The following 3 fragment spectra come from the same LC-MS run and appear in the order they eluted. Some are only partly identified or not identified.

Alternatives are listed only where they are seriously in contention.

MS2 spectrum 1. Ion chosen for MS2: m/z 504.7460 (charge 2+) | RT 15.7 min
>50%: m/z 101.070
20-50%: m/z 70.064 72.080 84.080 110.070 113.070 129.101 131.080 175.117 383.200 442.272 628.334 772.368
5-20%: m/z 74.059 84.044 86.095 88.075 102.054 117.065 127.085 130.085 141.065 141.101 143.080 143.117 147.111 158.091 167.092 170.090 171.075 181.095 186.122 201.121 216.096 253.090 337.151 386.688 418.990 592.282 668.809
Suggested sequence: (+57.02)-ADHGEPIGR
Match confidence: tentative, 45%
Alternative assignments: AD(+57.02)HGEPIGR (doubtful, 5%)
Peak annotations (first sequence):
70.064 → immonium P
84.044 → immonium E-H2O
86.095 → immonium L/I
101.070 → a1
102.054 → immonium E
110.070 → immonium H
158.091 → y1-NH3
175.117 → y1
216.096 → a2
383.200 → y7 2+
442.272 → y4
628.334 → y6

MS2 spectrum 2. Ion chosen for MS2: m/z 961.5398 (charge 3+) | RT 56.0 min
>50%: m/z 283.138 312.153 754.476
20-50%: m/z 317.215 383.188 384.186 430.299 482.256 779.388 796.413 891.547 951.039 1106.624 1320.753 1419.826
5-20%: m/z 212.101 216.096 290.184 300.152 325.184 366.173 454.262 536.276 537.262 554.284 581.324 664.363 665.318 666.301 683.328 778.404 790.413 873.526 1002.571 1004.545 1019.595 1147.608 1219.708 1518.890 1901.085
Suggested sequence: SVPANTGLELPVDAVVTLSQHPNIIGLK
Match confidence: fairly confident, 90%
Peak annotations:
212.101 → int PN
216.096 → int NT
283.138 → int PAN
300.152 → int GLE
312.153 → int PVD
317.215 → y3
325.184 → int PNI
383.188 → int PVDA
384.186 → int PANT
430.299 → y4
482.256 → int PVDAV
581.324 → int PVDAVV
754.476 → y7
951.039 → y18 2+
1002.571 → y9-NH3
1019.595 → y9
1106.624 → y10
1219.708 → y11
1320.753 → y12
1419.826 → y13
1518.890 → y14
1901.085 → y18

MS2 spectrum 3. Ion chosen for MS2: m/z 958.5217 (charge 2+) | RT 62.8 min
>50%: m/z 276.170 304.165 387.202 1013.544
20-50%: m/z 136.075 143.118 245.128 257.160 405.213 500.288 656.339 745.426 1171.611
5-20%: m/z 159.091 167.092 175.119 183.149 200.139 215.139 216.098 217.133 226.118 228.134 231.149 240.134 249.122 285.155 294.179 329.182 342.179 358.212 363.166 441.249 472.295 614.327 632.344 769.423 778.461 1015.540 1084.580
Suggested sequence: (+57.02)-VFTLNLSAPFISQFFK
Match confidence: leaning, 75%
Peak annotations:
200.139 → int LN-CO
215.139 → int TL
216.098 → int SQ
217.133 → int PF-CO
228.134 → int LN
245.128 → int PF
249.122 → int FT
276.170 → a2
294.179 → y2
304.165 → b2
329.182 → int TLN
358.212 → int PFI
363.166 → int SQF
387.202 → b3-H2O
405.213 → b3
441.249 → y3
500.288 → b4-H2O
614.327 → b5-H2O
632.344 → b5
656.339 → y5
745.426 → b6
769.423 → y6
1013.544 → y8
1084.580 → y9
1171.611 → y10

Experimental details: Protein cleavage by trypsin. Fragmentation was carried out by HCD.